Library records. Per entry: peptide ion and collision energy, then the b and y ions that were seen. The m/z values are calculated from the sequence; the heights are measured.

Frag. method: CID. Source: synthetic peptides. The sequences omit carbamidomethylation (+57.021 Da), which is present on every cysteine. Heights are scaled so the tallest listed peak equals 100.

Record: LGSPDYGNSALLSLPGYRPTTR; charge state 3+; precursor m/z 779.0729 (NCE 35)
- peak(258.1448, 2) b_3
- peak(474.2671, 13) y_4
- peak(530.7985, 7) y_9++
- peak(574.3146, 20) y_10++
- peak(630.3682, 9) y_5
- peak(633.2878, 7) b_6
- peak(687.3986, 29) y_12++
- peak(690.3093, 2) b_7
- peak(722.9172, 100) y_13++
- peak(766.4332, 20) y_14++
- peak(823.4547, 11) y_15++
- peak(851.9654, 76) y_16++
- peak(933.4971, 80) y_17++
- peak(947.5057, 4) y_8
- peak(991.0105, 29) y_18++
- peak(1030.5260, 2) b_20++
- peak(1039.5369, 71) y_19++
- peak(1083.0529, 9) y_20++
- peak(1111.5636, 18) y_21++

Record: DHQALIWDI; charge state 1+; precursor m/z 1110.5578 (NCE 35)
- peak(381.1517, 3) b_3
- peak(452.1888, 21) b_4
- peak(565.2729, 34) b_5
- peak(678.3569, 100) b_6
- peak(858.4720, 3) y_7
- peak(864.4363, 48) b_7
- peak(979.4632, 82) b_8
- peak(995.5309, 12) y_8

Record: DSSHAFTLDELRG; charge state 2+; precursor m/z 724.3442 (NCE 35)
- peak(232.1404, 2) y_2
- peak(290.0983, 3) b_3
- peak(345.2245, 19) y_3
- peak(427.1572, 17) b_4
- peak(430.2009, 1) b_8++
- peak(474.2671, 28) y_4
- peak(475.7507, 5) y_8++
- peak(487.7143, 3) b_9++
- peak(498.1943, 40) b_5
- peak(552.2357, 1) b_10++
- peak(579.7988, 57) y_10++
- peak(589.2940, 23) y_5
- peak(608.7776, 14) b_11++
- peak(623.3148, 22) y_11++
- peak(645.2627, 29) b_6
- peak(666.8307, 29) y_12++
- peak(686.8282, 15) b_12++
- peak(702.3781, 34) y_6
- peak(746.3104, 8) b_7
- peak(803.4258, 61) y_7
- peak(859.3945, 8) b_8
- peak(950.4942, 100) y_8
- peak(974.4214, 21) b_9
- peak(1021.5313, 79) y_9
- peak(1103.4640, 14) b_10
- peak(1158.5902, 7) y_10
- peak(1216.5481, 4) b_11
- peak(1245.6222, 1) y_11

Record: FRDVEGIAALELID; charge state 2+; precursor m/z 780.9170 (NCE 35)
- peak(247.1288, 4) y_2
- peak(304.1768, 2) b_2
- peak(360.2129, 5) y_3
- peak(409.2138, 2) b_7++
- peak(419.2037, 2) b_3
- peak(480.2509, 3) b_9++
- peak(489.2555, 10) y_4
- peak(518.2722, 5) b_4
- peak(536.7929, 7) b_10++
- peak(601.3142, 48) b_11++
- peak(602.3396, 12) y_5
- peak(647.3148, 25) b_5
- peak(657.8563, 100) b_12++
- peak(673.3767, 9) y_6
- peak(704.3362, 8) b_6
- peak(707.3828, 11) y_13++
- peak(714.3983, 86) b_13++
- peak(744.4138, 39) y_7
- peak(817.4203, 42) b_7
- peak(888.4574, 19) b_8
- peak(914.5193, 8) y_9
- peak(959.4945, 25) b_9
- peak(1043.5619, 4) y_10
- peak(1072.5786, 35) b_10
- peak(1142.6304, 2) y_11
- peak(1201.6212, 36) b_11
- peak(1257.6572, 3) y_12
- peak(1314.7052, 35) b_12

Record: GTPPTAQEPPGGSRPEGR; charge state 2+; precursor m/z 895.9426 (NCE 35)
- peak(458.2358, 14) y_4
- peak(505.2623, 14) y_10++
- peak(525.2667, 2) b_6
- peak(653.3253, 2) b_7
- peak(667.3284, 3) b_14++
- peak(669.3315, 5) y_13++
- peak(701.3689, 3) y_6
- peak(715.8548, 2) b_15++
- peak(758.3904, 2) y_7
- peak(768.3817, 6) y_15++
- peak(782.3679, 38) b_8
- peak(808.8868, 42) b_17++
- peak(815.4119, 5) y_8
- peak(816.9081, 81) y_16++
- peak(867.4319, 6) y_17++
- peak(879.4207, 30) b_9
- peak(1009.5174, 100) y_10
- peak(1138.5599, 3) y_11
- peak(1333.6495, 12) b_14
- peak(1559.7449, 16) b_16
- peak(1616.7664, 2) b_17

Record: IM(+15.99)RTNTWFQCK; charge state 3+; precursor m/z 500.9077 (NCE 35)
- peak(261.1267, 2) b_2
- peak(291.6389, 8) y_4++
- peak(307.1435, 6) y_2
- peak(316.6629, 6) b_5++
- peak(367.1867, 9) b_6++
- peak(384.6785, 9) y_5++
- peak(417.2278, 8) b_3
- peak(435.2020, 21) y_3
- peak(460.2263, 27) b_7++
- peak(492.2238, 19) y_7++
- peak(518.2755, 2) b_4
- peak(533.7606, 4) b_8++
- peak(542.7477, 1) y_8++
- peak(582.2704, 100) y_4
- peak(597.7899, 2) b_9++
- peak(620.7982, 12) y_9++
- peak(632.3185, 9) b_5
- peak(677.8052, 5) b_10++
- peak(694.3159, 33) y_10++
- peak(733.3661, 36) b_6
- peak(768.3497, 22) y_5
- peak(869.3975, 4) y_6
- peak(919.4454, 4) b_7

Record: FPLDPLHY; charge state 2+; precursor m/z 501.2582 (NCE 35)
- peak(182.0812, 2) y_1
- peak(245.1284, 13) b_2
- peak(319.1401, 8) y_2
- peak(358.2125, 6) b_3
- peak(379.1976, 2) y_6++
- peak(410.7213, 41) b_7++
- peak(427.7240, 100) y_7++
- peak(432.2242, 1) y_3
- peak(473.2395, 37) b_4
- peak(529.2769, 32) y_4
- peak(644.3038, 18) y_5
- peak(683.3763, 11) b_6
- peak(757.3879, 39) y_6
- peak(820.4352, 6) b_7
- peak(854.4407, 7) y_7

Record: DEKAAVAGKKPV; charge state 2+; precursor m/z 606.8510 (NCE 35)
- peak(215.1390, 40) y_2
- peak(307.6609, 2) b_6++
- peak(343.2340, 13) y_3
- peak(385.2502, 7) y_8++
- peak(444.2089, 16) b_4
- peak(471.3289, 3) y_4
- peak(484.8162, 25) y_10++
- peak(499.7851, 23) b_10++
- peak(515.2460, 9) b_5
- peak(528.3504, 92) y_5
- peak(548.3115, 26) b_11++
- peak(549.3375, 97) y_11++
- peak(599.3875, 20) y_6
- peak(614.3144, 3) b_6
- peak(685.3515, 18) b_7
- peak(698.4559, 20) y_7
- peak(742.3730, 5) b_8
- peak(769.4930, 23) y_8
- peak(840.5302, 26) y_9
- peak(870.4680, 34) b_9
- peak(998.5629, 100) b_10

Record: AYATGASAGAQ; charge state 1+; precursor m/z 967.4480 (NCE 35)
- peak(433.2041, 18) y_5
- peak(464.2140, 2) b_5
- peak(504.2412, 5) y_6
- peak(535.2511, 8) b_6
- peak(561.2627, 14) y_7
- peak(622.2831, 12) b_7
- peak(662.3104, 27) y_8
- peak(693.3203, 33) b_8
- peak(733.3475, 29) y_9
- peak(750.3417, 21) b_9
- peak(821.3788, 100) b_10